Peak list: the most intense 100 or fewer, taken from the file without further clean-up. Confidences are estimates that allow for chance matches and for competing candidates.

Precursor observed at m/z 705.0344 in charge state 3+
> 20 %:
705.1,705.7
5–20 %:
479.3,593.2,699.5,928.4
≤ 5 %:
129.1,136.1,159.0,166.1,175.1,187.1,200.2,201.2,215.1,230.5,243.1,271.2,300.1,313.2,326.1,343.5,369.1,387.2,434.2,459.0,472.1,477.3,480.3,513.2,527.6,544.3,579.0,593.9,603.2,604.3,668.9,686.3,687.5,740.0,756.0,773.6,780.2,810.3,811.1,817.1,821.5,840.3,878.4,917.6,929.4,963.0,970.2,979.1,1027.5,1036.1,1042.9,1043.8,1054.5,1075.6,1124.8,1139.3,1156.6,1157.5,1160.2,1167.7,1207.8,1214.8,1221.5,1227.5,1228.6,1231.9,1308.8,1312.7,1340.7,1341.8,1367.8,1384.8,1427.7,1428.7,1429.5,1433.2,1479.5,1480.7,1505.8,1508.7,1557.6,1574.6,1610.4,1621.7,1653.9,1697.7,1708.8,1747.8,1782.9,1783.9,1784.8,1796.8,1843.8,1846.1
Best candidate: RMLAMPLDLDALSPEERR
Conf.: 99%
Precursor error: -0.3 ppm | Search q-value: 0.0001 | Taxon: Mus musculus
Assigned peaks:
y(1)	175.1
y(2)++	166.1
y(5)	686.3
y(6)	773.6
y(6)++	387.2
y(8)++	479.3
y(10)++	593.2
y(11)+++	434.2
y(13)++	756.0
y(14)++	821.5
y(17)++	979.1
b(3)++	201.2
b(5)	603.2
b(8)	928.4
b(10)	1156.6
b(10)++	579.0
b(11)	1227.5
b(12)	1340.7
b(13)	1427.7
b(15)	1653.9
b(16)	1782.9
y(2)-H2O	313.2
y(9)-H2O	1054.5
b(2)-NH3	271.2
a(1)	129.1
b(5) 13C	604.3
b(8) 13C	929.4
b(10) 13C	1157.5
b(11) 13C	1228.6
b(12) 13C	1341.8
b(13) 13C	1428.7
b(16) 13C	1783.9

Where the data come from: The biological source of the sample is Mus musculus. Experimental condition: strain: Swiss; material: brain synaptic membrane fraction; time: postnatal day 15; extract: co-immunoprecipitation, on-bead tryptic digest. Peptides were generated by digestion with trypsin. Spectra were acquired by HCD fragmentation; the instrument was Orbitrap Fusion. The fragment scans are low resolution (about ±0.5 m/z).